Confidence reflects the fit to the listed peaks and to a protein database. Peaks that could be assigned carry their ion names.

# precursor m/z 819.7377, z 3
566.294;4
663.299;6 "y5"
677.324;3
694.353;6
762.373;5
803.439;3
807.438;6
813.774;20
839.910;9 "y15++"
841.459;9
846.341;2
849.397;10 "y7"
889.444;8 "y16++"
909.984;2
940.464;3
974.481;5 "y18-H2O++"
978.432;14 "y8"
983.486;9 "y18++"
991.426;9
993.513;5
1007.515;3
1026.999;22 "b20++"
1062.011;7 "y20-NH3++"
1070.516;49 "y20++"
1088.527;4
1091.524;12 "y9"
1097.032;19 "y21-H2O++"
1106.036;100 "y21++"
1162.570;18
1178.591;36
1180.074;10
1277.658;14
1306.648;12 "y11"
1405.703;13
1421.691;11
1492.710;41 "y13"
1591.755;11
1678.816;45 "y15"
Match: VFASSSTVSVADKSIESVEETER
Reliability: 99%
Elemental formula: C103H169N27O42; Calculated monoisotopic mass: 2456.1918 Da; Matched intensity: 65%; Backbone bonds with an ion: 12 of 22; From protein: Plastid lipid-associated protein/fibrillin conserved domain-containing protein (C24_LOCUS17195, A0A5S9XQD7); Organism: Arabidopsis thaliana; Residues whose order the peaks leave open: V1-F2, S6-T7, S9-V10, A11-D12, K13-S14, S17-V18, T21-R23

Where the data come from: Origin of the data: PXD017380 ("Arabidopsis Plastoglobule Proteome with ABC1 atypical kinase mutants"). Sampled organism(s): Arabidopsis thaliana. The digestion used trypsin. The experiment used Q Exactive as its mass spectrometer.